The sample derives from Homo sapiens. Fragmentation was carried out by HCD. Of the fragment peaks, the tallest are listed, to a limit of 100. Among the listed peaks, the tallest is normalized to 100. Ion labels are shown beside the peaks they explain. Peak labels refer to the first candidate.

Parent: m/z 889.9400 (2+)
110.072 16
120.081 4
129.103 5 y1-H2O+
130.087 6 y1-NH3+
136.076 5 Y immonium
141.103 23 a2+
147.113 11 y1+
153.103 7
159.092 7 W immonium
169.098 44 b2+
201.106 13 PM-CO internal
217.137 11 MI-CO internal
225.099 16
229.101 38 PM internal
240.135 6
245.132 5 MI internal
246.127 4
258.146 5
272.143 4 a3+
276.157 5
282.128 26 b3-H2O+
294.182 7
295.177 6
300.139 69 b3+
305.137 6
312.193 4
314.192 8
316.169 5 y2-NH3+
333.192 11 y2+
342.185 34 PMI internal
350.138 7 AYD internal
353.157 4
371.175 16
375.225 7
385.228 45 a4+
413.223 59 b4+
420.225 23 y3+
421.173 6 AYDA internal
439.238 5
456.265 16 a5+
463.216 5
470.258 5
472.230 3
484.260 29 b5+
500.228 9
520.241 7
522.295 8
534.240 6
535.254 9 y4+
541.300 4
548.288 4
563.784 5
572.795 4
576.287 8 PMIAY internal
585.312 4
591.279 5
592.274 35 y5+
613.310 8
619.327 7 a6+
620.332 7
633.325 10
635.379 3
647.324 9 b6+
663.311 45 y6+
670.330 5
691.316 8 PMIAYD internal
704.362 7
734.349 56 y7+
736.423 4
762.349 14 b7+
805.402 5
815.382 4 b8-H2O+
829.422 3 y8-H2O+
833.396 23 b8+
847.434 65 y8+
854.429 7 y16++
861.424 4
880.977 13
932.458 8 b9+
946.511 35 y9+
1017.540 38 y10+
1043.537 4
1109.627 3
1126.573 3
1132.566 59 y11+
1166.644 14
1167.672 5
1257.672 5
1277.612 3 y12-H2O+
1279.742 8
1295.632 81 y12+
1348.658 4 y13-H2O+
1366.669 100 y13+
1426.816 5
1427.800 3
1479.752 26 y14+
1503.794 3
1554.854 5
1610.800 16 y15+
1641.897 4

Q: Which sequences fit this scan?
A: APMIAYDAVLAAGDSWK (90%)